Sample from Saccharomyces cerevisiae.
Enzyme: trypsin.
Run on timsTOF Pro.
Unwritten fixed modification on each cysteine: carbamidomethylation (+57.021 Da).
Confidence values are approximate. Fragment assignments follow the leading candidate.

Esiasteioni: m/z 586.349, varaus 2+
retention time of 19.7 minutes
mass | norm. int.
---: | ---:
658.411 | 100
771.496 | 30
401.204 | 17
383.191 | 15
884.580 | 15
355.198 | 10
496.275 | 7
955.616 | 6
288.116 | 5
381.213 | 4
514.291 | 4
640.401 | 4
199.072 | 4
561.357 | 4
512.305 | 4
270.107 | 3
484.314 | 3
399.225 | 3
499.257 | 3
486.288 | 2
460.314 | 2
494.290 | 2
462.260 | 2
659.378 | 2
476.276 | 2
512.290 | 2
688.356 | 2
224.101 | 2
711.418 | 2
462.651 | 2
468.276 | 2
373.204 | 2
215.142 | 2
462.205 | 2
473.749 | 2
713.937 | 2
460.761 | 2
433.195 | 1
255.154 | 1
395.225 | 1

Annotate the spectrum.
  460.314 y4
  561.357 y5
  658.411 y6
  771.496 y7
  884.580 y8
  955.616 y9
  288.116 b3
  401.204 b4
  514.291 b5
  640.401 y6-18
  199.072 b2-18
  270.107 b3-18
  383.191 b4-18
  496.275 b5-18
  486.288 a5
  399.225 int(LPTS)
  512.305 int(PTSII)

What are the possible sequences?
ESALLPTSIIK
Conf.: 0.99

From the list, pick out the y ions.
y4, y5, y6, y7, y8 and y9.